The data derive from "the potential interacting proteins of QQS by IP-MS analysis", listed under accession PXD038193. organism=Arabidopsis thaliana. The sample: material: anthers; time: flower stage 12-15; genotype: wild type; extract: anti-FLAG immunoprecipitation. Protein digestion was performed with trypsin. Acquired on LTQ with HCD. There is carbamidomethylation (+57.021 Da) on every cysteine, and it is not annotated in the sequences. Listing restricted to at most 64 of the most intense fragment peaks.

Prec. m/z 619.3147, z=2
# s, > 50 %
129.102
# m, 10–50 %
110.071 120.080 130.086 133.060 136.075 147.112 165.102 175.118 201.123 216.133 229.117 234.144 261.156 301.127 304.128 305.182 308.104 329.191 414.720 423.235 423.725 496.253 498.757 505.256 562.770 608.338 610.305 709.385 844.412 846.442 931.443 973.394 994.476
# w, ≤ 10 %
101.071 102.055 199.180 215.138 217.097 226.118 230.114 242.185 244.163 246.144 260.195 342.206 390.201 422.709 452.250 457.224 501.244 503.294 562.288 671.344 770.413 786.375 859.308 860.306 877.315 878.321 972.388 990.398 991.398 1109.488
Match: IDYHTGVFASK
Match probability: 0.99
Competing matches: -
Modified residues: none; Calculated monoisotopic mass: 1236.6139 Da; Precursor mass error: +0.8 ppm; Explained intensity: 52%; Cleavages seen: 9 of 10; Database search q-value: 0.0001
Peaks accounted for: 147.112 = y1, 234.144 = y2, 305.182 = y3, 452.250 = y4, 608.338 = y6, 709.385 = y7, 846.442 = y8, 423.725 = y8^2+, 505.256 = y9^2+, 562.770 = y10^2+, 229.117 = b2, 786.375 = b7, 129.102 = y1-18, 130.086 = y1-17, 216.133 = y2-18, 414.720 = y8-18^2+, 496.253 = y9-18^2+, 201.123 = a2, 610.305 = prec-18^2+, 301.127 = YH internal, 110.071 = immonium H, 120.080 = immonium F, 136.075 = immonium Y